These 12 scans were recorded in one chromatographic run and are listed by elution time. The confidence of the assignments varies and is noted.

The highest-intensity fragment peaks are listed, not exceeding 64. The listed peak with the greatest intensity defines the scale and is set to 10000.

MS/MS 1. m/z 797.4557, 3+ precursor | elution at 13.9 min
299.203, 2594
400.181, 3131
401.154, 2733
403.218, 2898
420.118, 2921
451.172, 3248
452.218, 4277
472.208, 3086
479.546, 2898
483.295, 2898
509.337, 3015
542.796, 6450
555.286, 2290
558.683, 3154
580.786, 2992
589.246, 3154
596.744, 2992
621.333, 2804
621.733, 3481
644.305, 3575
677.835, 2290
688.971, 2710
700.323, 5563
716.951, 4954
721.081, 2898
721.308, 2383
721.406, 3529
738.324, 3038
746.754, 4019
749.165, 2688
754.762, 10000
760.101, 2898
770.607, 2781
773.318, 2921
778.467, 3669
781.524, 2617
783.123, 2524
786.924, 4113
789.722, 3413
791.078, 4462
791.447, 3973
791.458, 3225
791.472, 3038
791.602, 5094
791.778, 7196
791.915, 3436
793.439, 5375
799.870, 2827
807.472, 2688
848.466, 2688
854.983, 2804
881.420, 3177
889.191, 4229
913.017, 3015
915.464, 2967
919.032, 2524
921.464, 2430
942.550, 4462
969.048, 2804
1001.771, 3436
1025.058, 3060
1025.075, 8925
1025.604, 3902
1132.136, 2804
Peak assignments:
| m/z | ion |
|---|---|
| 754.762 | y19^3 |
| 854.983 | b15^2 |
| 919.032 | b16^2 +K |
| 791.447 | precursor-18^3 |
| 791.778 | precursor-17^3 |
Proposed sequence: KTLPQKIQELKASQDKHREL, 0.60

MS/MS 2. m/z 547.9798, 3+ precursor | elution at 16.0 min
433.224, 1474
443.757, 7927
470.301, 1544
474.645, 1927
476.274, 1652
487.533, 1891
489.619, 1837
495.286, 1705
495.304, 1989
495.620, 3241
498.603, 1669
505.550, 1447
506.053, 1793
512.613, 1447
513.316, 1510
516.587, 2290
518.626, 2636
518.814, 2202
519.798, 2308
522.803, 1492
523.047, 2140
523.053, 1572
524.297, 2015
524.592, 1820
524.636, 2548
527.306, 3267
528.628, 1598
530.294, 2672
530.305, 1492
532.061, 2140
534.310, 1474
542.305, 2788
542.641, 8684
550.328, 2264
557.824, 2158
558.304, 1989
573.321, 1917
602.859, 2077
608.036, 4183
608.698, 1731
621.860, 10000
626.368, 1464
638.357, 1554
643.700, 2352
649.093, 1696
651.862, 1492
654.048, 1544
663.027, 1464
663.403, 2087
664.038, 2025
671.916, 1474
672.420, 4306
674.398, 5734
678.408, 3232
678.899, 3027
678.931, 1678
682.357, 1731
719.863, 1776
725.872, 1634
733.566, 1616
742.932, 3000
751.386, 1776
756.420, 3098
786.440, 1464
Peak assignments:
| m/z | ion |
|---|---|
| 443.757 | y7^2 |
| 621.860 | y10^2 +KLD |
| 678.408 | y11^2 +L |
| 495.286 | y12^3 +Q |
| 524.297 | y13^3 +S |
| 756.420 | b7 |
| 542.305 | precursor-17^3 |
| 524.636 | y13^3 iso1 |
Proposed sequence: ASQLKLDHYRAALR, 0.60

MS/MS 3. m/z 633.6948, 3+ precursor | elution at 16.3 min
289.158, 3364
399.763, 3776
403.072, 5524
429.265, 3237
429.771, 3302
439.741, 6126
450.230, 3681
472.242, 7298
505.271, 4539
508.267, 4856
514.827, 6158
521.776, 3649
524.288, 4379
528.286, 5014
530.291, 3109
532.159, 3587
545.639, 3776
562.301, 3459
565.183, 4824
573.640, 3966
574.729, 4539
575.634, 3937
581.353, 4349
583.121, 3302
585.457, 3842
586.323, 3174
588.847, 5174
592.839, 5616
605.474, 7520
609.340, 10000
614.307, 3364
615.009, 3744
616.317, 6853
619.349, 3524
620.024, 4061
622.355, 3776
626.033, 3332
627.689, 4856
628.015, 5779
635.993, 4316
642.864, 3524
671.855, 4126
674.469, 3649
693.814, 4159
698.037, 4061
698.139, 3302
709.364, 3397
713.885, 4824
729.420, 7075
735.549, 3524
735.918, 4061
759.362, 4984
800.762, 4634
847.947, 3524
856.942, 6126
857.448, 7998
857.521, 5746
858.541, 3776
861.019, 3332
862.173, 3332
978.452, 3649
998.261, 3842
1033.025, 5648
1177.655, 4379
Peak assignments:
| m/z | ion |
|---|---|
| 729.420 | y7 |
| 857.521 | y8 +K |
| 429.265 | y8^2 |
| 588.847 | y11^2 +YGV |
| 609.340 | b5 |
| 472.242 | b8^2 +NYG |
| 521.776 | b9^2 +V |
| 671.855 | b12^2 +KGD |
| 581.353 | a5 |
| 627.689 | precursor-18^3 |
| 628.015 | precursor-17^3 |
Proposed sequence: TRTHINYGVKGDVAVIR, 0.90
Mods: none; Source protein: Trifunctional enzyme subunit alpha, mitochondrial (Hadha, Q8BMS1); Location: 37-53; Organism: Mus musculus

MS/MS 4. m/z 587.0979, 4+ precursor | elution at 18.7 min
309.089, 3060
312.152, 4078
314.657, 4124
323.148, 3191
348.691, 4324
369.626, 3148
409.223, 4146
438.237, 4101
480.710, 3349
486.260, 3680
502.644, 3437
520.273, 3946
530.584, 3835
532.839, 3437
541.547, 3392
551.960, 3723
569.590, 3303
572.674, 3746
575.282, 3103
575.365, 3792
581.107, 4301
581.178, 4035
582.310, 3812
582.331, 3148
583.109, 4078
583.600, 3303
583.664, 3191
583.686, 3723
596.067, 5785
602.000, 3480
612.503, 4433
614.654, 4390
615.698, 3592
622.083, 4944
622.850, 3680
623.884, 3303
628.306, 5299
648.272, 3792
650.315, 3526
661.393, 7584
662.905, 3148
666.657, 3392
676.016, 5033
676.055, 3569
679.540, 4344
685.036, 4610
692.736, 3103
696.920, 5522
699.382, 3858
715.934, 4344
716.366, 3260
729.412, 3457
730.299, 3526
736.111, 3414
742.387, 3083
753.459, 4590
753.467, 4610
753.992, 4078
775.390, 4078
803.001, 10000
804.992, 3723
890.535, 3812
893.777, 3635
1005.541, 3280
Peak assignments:
| m/z | ion |
|---|---|
| 696.920 | y13^2 |
| 753.459 | y14^2 +I |
| 502.644 | y14^3 |
| 803.001 | y15^2 +V |
| 628.306 | b7 |
| 314.657 | b7^2 |
Proposed sequence: AAKDGANIVIAAKTTQKHPKLLG, 0.60

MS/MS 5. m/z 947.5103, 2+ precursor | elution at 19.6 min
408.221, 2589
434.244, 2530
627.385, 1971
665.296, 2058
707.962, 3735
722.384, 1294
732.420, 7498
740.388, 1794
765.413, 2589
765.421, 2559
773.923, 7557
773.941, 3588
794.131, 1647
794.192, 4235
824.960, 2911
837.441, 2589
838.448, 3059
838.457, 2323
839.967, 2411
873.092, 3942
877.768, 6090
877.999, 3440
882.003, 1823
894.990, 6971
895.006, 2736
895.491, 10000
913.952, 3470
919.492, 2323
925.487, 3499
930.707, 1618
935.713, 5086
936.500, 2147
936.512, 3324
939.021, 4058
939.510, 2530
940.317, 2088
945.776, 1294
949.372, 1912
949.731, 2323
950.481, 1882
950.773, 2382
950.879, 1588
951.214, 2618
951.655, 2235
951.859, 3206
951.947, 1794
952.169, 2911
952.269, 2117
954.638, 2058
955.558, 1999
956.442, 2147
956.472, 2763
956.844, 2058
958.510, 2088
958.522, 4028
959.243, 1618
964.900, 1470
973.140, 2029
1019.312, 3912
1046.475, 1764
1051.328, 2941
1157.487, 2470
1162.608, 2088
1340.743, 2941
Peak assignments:
| m/z | ion |
|---|---|
| 732.420 | y6 |
| 958.522 | y8 +PE |
| 1340.743 | y12 |
| 722.384 | b6 |
| 936.500 | b8 +LT |
| 1162.608 | b10 +PE |
| 773.923 | b13^2 +QKK |
| 838.448 | b14^2 +E |
| 894.990 | b15^2 +L |
| 919.492 | b8-17 |
| 765.413 | b13-17^2 |
| 740.388 | int. PEQKKE |
| 895.491 | b15^2 iso1 |
Proposed sequence: [Acetyl]-AHRFPALTPEQKKELS, 0.90
Mods: acetylation on the N-terminus; Source protein: Fructose-bisphosphate aldolase B (Aldob, Q91Y97); Location: 2-17; Organism: Mus musculus

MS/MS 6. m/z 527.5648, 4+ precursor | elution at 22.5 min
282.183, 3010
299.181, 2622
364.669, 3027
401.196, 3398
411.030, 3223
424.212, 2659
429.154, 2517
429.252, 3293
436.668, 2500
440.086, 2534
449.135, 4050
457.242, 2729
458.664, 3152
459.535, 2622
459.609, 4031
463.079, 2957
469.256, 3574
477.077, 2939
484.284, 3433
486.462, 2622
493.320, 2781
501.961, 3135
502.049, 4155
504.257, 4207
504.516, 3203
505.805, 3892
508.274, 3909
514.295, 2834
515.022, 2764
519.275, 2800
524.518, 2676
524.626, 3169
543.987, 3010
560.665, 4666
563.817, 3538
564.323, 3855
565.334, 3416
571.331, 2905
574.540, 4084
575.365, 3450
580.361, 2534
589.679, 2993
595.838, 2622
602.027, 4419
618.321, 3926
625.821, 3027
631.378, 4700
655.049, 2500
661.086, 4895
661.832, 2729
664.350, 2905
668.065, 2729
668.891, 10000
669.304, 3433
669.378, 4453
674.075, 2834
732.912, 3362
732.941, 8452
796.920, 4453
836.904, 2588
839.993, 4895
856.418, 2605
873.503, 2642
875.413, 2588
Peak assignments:
| m/z | ion |
|---|---|
| 514.295 | y8^2 |
| 563.817 | y9^2 +V |
| 668.891 | y11^2 +PL |
| 732.941 | y12^2 +K |
| 631.378 | y16^3 |
| 674.075 | y17^3 +K |
| 505.805 | y17^4 |
| 564.323 | y9^2 iso1 |
Proposed sequence: SKTLNVKPLVTHRFPLEK, 0.90
Mods: none; Source protein: Sorbitol dehydrogenase (Sord, Q64442); Location: 313-330; Organism: Mus musculus

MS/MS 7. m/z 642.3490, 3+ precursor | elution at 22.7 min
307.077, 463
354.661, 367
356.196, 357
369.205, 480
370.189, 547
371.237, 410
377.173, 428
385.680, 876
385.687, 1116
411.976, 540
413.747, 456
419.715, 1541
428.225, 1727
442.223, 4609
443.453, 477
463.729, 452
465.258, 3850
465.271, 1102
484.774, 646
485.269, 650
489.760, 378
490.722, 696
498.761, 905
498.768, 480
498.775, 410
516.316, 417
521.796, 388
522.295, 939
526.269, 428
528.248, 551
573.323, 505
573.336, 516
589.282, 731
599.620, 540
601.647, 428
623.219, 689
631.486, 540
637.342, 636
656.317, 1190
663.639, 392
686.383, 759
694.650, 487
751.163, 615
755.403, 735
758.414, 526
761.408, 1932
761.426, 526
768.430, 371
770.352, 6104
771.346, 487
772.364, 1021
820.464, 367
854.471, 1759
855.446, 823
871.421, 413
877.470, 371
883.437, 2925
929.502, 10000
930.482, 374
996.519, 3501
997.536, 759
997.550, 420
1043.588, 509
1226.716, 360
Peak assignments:
| m/z | ion |
|---|---|
| 516.316 | y6 |
| 573.336 | y7 +G |
| 761.408 | y9 +ST |
| 929.502 | y11 +PA |
| 465.258 | y11^2 |
| 521.796 | y12^2 +I |
| 528.248 | b6 |
| 656.317 | b7 +Q |
| 770.352 | b8 +N |
| 385.680 | b8^2 |
| 883.437 | b9 +I |
| 442.223 | b9^2 |
| 996.519 | b10 +I |
| 498.768 | b10^2 |
| 761.426 | y17-18^2 |
| 377.173 | b8-17^2 |
| 489.760 | b10-18^2 |
| 855.446 | a9 |
Proposed sequence: DGRGAAQNIIPASTGAAKAVG, 0.90
Mods: none

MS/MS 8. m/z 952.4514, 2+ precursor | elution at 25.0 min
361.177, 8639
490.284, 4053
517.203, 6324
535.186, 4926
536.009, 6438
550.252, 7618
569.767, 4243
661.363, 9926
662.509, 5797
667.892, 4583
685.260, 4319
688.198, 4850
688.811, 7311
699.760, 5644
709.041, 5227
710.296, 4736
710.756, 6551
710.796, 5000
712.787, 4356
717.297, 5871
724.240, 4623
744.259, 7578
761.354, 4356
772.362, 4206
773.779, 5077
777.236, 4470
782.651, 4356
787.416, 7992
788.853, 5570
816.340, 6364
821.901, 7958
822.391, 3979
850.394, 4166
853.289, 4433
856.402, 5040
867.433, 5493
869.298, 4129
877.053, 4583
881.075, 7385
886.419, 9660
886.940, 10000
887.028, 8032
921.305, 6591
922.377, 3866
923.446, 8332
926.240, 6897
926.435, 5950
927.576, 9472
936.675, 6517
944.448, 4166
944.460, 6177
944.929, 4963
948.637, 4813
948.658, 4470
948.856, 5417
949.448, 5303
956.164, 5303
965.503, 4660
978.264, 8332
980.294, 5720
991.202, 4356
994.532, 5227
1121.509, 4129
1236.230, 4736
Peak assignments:
| m/z | ion |
|---|---|
| 361.177 | y3 +VEN |
| 517.203 | b4 |
| 550.252 | b10^2 |
| 772.362 | b14^2 |
| 821.901 | b15^2 +V |
| 886.419 | b16^2 +E |
| 685.260 | b6-18 |
Proposed sequence: SHYEEGPGKNLPFSVEN, 0.90
Mods: none; Source protein: Cytochrome c oxidase subunit 7C, mitochondrial (Cox7c, P17665); Location: 17-33; Organism: Mus musculus

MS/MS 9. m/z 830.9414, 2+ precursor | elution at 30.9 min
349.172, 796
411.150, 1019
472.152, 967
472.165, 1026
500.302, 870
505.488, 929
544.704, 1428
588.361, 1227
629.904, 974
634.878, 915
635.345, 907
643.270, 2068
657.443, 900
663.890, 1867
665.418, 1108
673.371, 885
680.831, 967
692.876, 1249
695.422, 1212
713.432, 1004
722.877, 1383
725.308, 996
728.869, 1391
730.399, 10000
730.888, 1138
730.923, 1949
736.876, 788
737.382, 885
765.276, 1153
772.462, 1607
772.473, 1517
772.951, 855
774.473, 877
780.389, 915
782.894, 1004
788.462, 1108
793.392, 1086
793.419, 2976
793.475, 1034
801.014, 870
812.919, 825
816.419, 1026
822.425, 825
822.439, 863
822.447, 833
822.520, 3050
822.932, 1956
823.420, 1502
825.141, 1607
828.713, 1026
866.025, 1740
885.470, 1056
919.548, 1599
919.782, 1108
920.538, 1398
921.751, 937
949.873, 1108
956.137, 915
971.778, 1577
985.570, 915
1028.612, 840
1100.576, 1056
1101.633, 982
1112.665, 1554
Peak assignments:
| m/z | ion |
|---|---|
| 657.443 | y6 |
| 772.473 | y7 +D |
| 919.548 | y8 +F |
| 730.399 | y13^2 |
| 643.270 | b6 |
| 736.876 | b13^2 |
| 793.419 | b14^2 +I |
| 1101.633 | y10-18 |
| 673.371 | y12-17^2 |
| 411.150 | b4-17 |
| 725.308 | b7-17 |
| 822.425 | precursor-17^2 |
| 737.382 | b13^2 iso1 |
Proposed sequence: SNPENTVFDAKRLIG, 0.99
Mods: none; Source protein: Endoplasmic reticulum chaperone BiP (Hspa5, P20029); Location: 87-101; Organism: Mus musculus

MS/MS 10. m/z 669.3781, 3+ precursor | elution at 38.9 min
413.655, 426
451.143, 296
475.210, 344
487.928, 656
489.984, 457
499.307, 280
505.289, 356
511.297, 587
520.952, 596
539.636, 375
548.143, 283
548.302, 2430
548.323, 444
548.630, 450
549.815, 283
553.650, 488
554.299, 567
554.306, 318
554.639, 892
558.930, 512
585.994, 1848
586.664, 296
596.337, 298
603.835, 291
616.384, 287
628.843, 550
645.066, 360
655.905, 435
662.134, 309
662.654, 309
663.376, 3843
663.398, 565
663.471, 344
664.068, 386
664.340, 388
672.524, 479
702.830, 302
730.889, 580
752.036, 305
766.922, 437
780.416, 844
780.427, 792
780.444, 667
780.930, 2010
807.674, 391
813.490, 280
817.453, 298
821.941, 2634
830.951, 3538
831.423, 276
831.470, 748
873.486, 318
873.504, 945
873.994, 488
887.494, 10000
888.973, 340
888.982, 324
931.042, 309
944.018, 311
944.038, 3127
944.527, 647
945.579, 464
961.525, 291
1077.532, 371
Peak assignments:
| m/z | ion |
|---|---|
| 944.527 | b9 |
| 628.843 | b12^2 +SPQ |
| 730.889 | b14^2 +FG |
| 780.427 | b15^2 +V |
| 830.951 | b16^2 +T |
| 887.494 | b17^2 +L |
| 944.038 | b18^2 +L |
| 821.941 | b16-18^2 |
| 663.376 | precursor-18^3 |
Proposed sequence: GVAARVFRSSPQFGVTLLT, 0.90
Mods: none; Source protein: Electrogenic aspartate/glutamate antiporter SLC25A13, mitochondrial (Slc25a13, Q9QXX4); Location: 582-600; Organism: Mus musculus

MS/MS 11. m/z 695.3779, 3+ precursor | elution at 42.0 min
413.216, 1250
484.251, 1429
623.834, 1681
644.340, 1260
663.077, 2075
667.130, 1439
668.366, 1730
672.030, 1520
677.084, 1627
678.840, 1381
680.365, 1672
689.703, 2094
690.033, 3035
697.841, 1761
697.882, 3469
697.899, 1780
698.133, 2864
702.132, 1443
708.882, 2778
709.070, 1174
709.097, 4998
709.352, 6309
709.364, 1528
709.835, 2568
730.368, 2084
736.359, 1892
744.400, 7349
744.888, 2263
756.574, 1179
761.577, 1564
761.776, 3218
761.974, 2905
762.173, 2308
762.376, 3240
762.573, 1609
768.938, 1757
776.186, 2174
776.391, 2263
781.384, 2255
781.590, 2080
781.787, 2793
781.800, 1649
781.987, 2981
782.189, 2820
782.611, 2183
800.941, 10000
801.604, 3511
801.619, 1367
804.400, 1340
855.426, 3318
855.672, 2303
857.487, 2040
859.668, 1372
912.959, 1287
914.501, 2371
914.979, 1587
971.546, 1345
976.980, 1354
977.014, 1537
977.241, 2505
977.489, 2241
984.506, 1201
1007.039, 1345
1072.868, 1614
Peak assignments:
| m/z | ion |
|---|---|
| 623.834 | y11^2 |
| 680.365 | y12^2 +L |
| 708.882 | y13^2 +G |
| 744.400 | y14^2 +A |
| 800.941 | y15^2 +L |
| 857.487 | y16^2 +L |
| 914.501 | y17^2 +N |
| 1007.039 | y19^2 +AN |
| 484.251 | b5 |
| 668.366 | b7 +LA |
| 912.959 | b18^2 |
| 977.014 | b19^2 +K |
| 768.938 | y15-64^2 |
| 689.703 | precursor-17^3 |
| 413.216 | int. ANNL |
| 690.033 | precursor-17^3 iso1 |
Proposed sequence: AANNLLAGLRGEAM[Oxidation]PSELKL, 0.99
Mods: oxidation on M14; Source protein: Glyoxylate reductase/hydroxypyruvate reductase (Grhpr, Q91Z53); Location: 309-328; Organism: Mus musculus

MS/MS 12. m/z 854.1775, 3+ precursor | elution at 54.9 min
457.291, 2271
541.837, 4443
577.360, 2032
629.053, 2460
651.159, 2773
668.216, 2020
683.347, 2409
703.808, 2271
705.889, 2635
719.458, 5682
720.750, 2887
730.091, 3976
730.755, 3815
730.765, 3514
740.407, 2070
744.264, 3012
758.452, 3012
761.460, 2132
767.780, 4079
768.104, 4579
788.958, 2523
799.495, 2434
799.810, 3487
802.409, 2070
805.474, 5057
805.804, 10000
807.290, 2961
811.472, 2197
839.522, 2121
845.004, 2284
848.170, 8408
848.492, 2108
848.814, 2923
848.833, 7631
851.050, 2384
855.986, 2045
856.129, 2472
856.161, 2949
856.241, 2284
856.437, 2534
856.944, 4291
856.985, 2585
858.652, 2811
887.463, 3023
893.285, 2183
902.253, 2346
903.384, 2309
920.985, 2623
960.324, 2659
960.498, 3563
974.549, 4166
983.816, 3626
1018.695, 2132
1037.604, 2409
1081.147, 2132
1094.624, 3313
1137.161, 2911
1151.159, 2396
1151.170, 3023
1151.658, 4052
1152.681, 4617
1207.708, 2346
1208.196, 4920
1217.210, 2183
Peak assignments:
| m/z | ion |
|---|---|
| 541.837 | b10^2 |
| 577.360 | b11^2 +A |
| 719.458 | b13^2 +KR |
| 1037.604 | b19^2 |
| 1094.624 | b21^2 +GG |
| 1151.170 | b22^2 +L |
| 1207.708 | b23^2 +L |
| 848.170 | precursor-18^3 |
Proposed sequence: [Acetyl]-ALLRGVFIVAAKRTPFGAYGGLLK, 0.90
Mods: acetylation on the N-terminus; Source protein: 3-ketoacyl-CoA thiolase, mitochondrial (Acaa2, Q8BWT1); Location: 2-25; Organism: Mus musculus

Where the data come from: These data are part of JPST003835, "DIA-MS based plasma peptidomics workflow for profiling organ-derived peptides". In terms of species, the sample is from Mus musculus. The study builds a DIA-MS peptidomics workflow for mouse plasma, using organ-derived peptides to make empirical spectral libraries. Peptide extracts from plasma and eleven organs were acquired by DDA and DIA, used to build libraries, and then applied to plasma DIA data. Experimental condition: material: liver; extract: endogenous peptide extract. The peptides were not produced by a protease digestion step. Mass spectrometer used: timsTOF HT.